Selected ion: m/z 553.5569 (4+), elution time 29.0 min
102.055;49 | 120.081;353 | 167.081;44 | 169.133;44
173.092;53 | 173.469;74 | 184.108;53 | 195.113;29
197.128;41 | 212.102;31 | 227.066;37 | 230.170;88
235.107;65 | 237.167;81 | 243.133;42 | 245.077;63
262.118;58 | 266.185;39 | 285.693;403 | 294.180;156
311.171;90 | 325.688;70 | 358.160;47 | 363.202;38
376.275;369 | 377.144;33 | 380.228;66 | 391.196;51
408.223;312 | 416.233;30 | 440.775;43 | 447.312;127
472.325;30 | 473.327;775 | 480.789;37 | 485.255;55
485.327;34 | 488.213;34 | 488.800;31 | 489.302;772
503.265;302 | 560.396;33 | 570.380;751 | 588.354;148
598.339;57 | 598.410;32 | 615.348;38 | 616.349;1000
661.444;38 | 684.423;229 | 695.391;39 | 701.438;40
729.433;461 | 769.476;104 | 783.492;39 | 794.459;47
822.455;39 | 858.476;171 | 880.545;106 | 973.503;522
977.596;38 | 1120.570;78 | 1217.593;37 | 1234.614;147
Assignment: (tmt)-EGSLLEDFNPPVNPPK(tmt)
How sure: near certain
Modifications: a TMT 6/10/11-plex tag on the N-terminus and a TMT 6/10/11-plex tag on K16
Molecular formula: C95[13C]8H161N21[15N]2O30
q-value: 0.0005
Source protein: Calnexin-like protein (CTHT_0053590, G0SBH4)
Position in protein: 248-263
Taxon: Chaetomium thermophilum
Residues whose order the peaks leave open: E1-G2
Labelled peaks: 376.28 -> y1, 473.33 -> y2, 237.17 -> y2++, 570.38 -> y3, 285.69 -> y3++, 684.42 -> y4, 783.49 -> y5, 880.55 -> y6, 440.78 -> y6++, 977.60 -> y7, 489.30 -> y7++, 416.23 -> b2, 503.27 -> b3, 616.35 -> b4, 729.43 -> b5, 858.48 -> b6, 973.50 -> b7, 1120.57 -> b8, 1234.61 -> b9, 480.79 -> y7-NH3++, 485.26 -> b3-H2O, 598.34 -> b4-H2O, 1217.59 -> b9-NH3, 588.35 -> a4, 701.44 -> a5, 169.13 -> internal-PV-CO, 184.11 -> internal-NP-CO, 195.11 -> internal-PP, 197.13 -> internal-PV, 212.10 -> internal-NP, 227.07 -> internal-ED-H2O, 243.13 -> internal-LE, 245.08 -> internal-ED, 262.12 -> internal-FN, 294.18 -> internal-PPV, 311.17 -> internal-PVN, 358.16 -> internal-LED, 377.14 -> internal-DFN, 408.22 -> internal-NPPV, 102.06 -> E immonium, 120.08 -> F immonium, 230.17 -> intact tag
Likely also present: (tmt)-AALLNGVETLAK(tmt), charge 3, m/z 553.35; its peaks: 447.31 -> y2, 485.33 -> b3, 560.40 -> y3, 598.41 -> b4, 661.44 -> y4, 769.48 -> b6

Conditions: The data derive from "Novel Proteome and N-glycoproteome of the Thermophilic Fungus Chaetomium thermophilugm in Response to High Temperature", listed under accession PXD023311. Material from Thermochaetoides thermophila was analysed. The sample: strain: CGMCC 3.17990; material: mycelium; medium: CCM medium; time: 3 days growth; temperature: 30, 50 and 55 °C mixed in one TMT set; fraction: 16. Proteolytic enzyme: trypsin. Recorded with HCD fragmentation (instrument: Q Exactive Plus).